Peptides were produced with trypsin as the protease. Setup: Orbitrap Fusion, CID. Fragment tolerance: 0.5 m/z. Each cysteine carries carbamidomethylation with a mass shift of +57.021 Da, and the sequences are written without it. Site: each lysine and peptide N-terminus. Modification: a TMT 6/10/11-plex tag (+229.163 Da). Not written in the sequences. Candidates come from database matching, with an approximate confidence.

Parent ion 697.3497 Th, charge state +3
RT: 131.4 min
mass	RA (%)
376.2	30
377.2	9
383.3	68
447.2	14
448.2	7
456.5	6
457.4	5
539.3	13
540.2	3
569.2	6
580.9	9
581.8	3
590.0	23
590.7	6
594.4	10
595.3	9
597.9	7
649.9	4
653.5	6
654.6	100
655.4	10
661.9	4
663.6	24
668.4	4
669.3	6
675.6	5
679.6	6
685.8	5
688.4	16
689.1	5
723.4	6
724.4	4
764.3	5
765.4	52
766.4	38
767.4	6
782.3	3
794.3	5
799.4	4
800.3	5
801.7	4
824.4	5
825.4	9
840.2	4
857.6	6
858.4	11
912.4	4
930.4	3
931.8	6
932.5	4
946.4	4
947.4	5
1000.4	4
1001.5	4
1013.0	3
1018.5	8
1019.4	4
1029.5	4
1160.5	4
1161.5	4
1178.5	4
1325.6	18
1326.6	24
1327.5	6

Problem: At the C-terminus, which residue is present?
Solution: Lysine (K)

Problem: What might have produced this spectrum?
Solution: VCMDLNDTFPEYK
How sure: near certain, 99%

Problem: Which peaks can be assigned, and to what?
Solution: 376.2 -> y1, 377.2 -> y1 isotope, 383.3 -> y4++, 539.3 -> y2, 540.2 -> y2 isotope, 580.9 -> b8-H2O++, 590.0 -> b8++, 654.6 -> b9-H2O++, 663.6 -> b9++, 668.4 -> y3, 765.4 -> y4, 858.4 -> b12++, 912.4 -> y5, 1160.5 -> b8-H2O, 1178.5 -> b8, 1325.6 -> b9